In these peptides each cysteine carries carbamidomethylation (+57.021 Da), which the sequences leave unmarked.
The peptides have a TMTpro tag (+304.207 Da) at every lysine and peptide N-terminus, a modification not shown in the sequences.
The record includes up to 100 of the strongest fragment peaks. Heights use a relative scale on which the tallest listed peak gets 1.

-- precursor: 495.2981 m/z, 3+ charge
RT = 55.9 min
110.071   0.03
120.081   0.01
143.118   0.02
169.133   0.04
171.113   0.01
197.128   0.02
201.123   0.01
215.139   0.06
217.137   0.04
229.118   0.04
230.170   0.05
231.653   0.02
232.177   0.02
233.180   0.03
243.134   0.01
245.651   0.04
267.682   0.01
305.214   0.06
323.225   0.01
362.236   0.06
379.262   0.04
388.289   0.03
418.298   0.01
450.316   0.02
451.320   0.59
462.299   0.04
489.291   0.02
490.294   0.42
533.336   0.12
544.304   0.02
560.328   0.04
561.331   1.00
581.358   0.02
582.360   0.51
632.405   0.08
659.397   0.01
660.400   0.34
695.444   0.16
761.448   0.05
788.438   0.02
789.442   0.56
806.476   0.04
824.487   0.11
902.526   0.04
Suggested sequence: GQAVELMK
Reliability: 0.99
PTMs: only the fixed ones | Calculated mass: 1482.8725 Da | Mass error: -0.0 ppm | Intensity explained: 89% | Organism: Rattus norvegicus | Observed mass: 1482.872 Da | Residues whose order the peaks leave open: none
Assignments:
561.331 b3
451.320 y1
789.442 b5
582.360 y2
490.294 b2
660.400 b4
695.444 y3
533.336 a3
824.487 y4
632.405 a4
305.214 cleaved tag
215.139 internal EL-CO
362.236 b1
761.448 a5
806.476 y4-H2O
462.299 a2
902.526 b6
229.118 internal VE
489.291 parent-H2O(3+)
143.118 internal AV-CO
544.304 b3-NH3
201.123 internal VE-CO
243.134 internal EL
171.113 internal AV

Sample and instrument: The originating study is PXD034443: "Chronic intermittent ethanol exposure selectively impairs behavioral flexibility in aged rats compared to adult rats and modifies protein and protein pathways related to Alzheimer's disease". Sample organism: Rattus norvegicus. Experimental condition: material: hippocampus; time: aged (70 weeks old at start); tmt mix: ethanol gavage and water gavage rats; fraction: 17. Proteins were proteolysed with trypsin. What were the spectra measured on? Q Exactive HF.